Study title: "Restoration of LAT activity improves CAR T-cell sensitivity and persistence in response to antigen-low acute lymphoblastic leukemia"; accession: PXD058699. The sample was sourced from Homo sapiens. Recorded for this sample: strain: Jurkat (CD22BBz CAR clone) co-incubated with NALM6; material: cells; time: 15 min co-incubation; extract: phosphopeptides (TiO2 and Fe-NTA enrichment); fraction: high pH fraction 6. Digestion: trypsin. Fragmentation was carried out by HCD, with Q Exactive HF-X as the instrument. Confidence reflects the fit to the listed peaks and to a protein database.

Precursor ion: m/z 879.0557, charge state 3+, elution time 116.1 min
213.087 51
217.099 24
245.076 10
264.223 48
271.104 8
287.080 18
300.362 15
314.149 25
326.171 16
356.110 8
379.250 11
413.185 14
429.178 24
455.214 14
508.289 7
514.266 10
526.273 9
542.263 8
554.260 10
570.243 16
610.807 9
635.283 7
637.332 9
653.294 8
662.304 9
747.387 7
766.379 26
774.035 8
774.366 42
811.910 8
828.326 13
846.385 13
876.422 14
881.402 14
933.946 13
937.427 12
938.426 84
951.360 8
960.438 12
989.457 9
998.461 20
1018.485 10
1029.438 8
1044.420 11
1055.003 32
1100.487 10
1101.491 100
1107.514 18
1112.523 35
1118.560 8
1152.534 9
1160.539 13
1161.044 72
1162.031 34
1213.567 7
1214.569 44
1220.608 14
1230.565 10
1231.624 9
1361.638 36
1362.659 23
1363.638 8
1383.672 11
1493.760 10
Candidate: S(+79.97)FPDIEDEEK(+4.03)FLYGDEEEDLK(+4.03) (high, 99%)
Modified residues: phosphorylation on S1, a SILAC label on K10 and a SILAC label on K21; Formula: C113H156[2H]8N23O47P; Theoretical neutral mass: 2634.1390 Da; Error: +2.4 ppm; Cleavages seen: 18 of 20; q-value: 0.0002; Source protein: Zinc finger protein 318 (ZNF318, Q5VUA4); Residues: 527-547
Annotation:
213.087 51 int PD
217.099 24 b2-H3PO4
245.076 10 int ED
264.223 48 y2
271.104 8 n/a
287.080 18 a2
300.362 15 n/a
314.149 25 b3-H3PO4
326.171 16 int PDI
356.110 8 n/a
379.250 11 y3
413.185 14 n/a
429.178 24 b4-H3PO4
455.214 14 int PDIE
508.289 7 y4
514.266 10 n/a
526.273 9 n/a
542.263 8 b5-H3PO4
554.260 10 n/a
570.243 16 int PDIED
610.807 9 n/a
635.283 7 n/a
637.332 9 y5
653.294 8 n/a
662.304 9 b11-H3PO4++
747.387 7 y12++
766.379 26 y6
774.035 8 n/a
774.366 42 y19+++
811.910 8 y13++
828.326 13 n/a
846.385 13 prec-H3PO4+++
876.422 14 y14++
881.402 14 y7
933.946 13 y15++
937.427 12 n/a
938.426 84 y8
951.360 8 n/a
960.438 12 n/a
989.457 9 y16-H2O++
998.461 20 y16++
1018.485 10 n/a
1029.438 8 n/a
1044.420 11 b9-H3PO4
1055.003 32 y17++
1100.487 10 n/a
1101.491 100 y9
1107.514 18 n/a
1112.523 35 y18++
1118.560 8 n/a
1152.534 9 y19-NH3++
1160.539 13 n/a
1161.044 72 y19++
1162.031 34 n/a
1213.567 7 n/a
1214.569 44 y10
1220.608 14 n/a
1230.565 10 n/a
1231.624 9 n/a
1361.638 36 y11
1362.659 23 n/a
1363.638 8 n/a
1383.672 11 n/a
1493.760 10 y12